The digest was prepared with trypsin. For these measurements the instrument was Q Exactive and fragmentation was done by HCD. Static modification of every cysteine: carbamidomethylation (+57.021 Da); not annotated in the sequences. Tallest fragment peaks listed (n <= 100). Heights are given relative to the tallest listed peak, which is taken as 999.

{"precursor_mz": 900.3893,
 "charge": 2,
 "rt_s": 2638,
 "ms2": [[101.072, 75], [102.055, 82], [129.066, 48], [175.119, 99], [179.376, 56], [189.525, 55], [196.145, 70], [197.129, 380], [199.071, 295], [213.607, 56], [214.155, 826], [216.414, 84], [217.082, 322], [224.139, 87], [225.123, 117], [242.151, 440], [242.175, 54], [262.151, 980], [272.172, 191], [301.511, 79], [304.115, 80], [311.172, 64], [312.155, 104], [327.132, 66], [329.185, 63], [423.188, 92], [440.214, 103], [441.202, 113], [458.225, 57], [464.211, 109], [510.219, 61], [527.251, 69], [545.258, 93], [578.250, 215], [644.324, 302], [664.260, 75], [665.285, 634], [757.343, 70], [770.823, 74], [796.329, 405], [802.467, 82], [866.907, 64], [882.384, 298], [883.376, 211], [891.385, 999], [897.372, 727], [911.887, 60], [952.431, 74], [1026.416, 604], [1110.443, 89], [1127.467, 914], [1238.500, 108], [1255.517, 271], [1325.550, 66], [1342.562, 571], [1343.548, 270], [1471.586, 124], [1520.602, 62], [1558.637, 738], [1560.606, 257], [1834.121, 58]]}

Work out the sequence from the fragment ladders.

With a charge of 2+, the precursor at m/z 900.3893 amounts to 1798.764 Da as a neutral molecule.

y ladder from the C-terminus, baseline water + proton = 19.018:
y1 175.119: +156.101 = R
y2 262.151: +87.032 = S
y4 464.211: +202.060 = a gap that could be A + M, or D + S
y5 578.250: +114.039 = N
y6 665.285: +87.035 = S
y7 796.329: +131.044 = M
y8 897.372: +101.043 = T
y9 1026.416: +129.044 = E
y10 1127.467: +101.051 = T
y11 1255.517: +128.050 = Q
y12 1342.562: +87.045 = S
y13 1471.586: +129.024 = E
y14 1558.637: +87.051 = S
Spacing between the final y ion and MH+: 241.13 = a gap that could be L/I + Q

b series read N-terminus first; origin at a proton (1.007):
b2 242.151: +241.144 = a gap that could be L/I + Q
b3 329.185: +87.034 = S
b4 458.225: +129.040 = E
b5 545.258: +87.033 = S

Combined: [241.144 Da]SESQTETMSN[202.060 Da]SR. These steps give only the mass of each gap.

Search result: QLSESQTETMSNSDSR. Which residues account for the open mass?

QL accounts for the 241.144 gap (calc. 241.143).
SD accounts for the 202.060 gap (calc. 202.059).
The peptide's calculated mass is 1798.764 Da.

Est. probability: 99%
Peak identities:
mz,ion
101.07,a1
102.06,imm. E
175.12,y1
199.07,internal-SE-H2O
214.16,a2
217.08,internal-SE
224.14,b2-H2O
225.12,b2-NH3
242.15,b2
262.15,y2
304.12,internal-SES
311.17,b3-H2O
312.16,b3-NH3
329.19,b3
440.21,b4-H2O
441.20,b4-NH3
458.23,b4
464.21,y4
527.25,b5-H2O
545.26,b5
578.25,y5
665.29,y6
757.34,b7-NH3
770.82,y14-H2O(2+)
796.33,y7
891.39,precursor-H2O(2+)
897.37,y8
1026.42,y9
1110.44,y10-NH3
1127.47,y10
1238.50,y11-NH3
1255.52,y11
1325.55,y12-NH3
1342.56,y12
1471.59,y13
1520.60,b14-H2O
1558.64,y14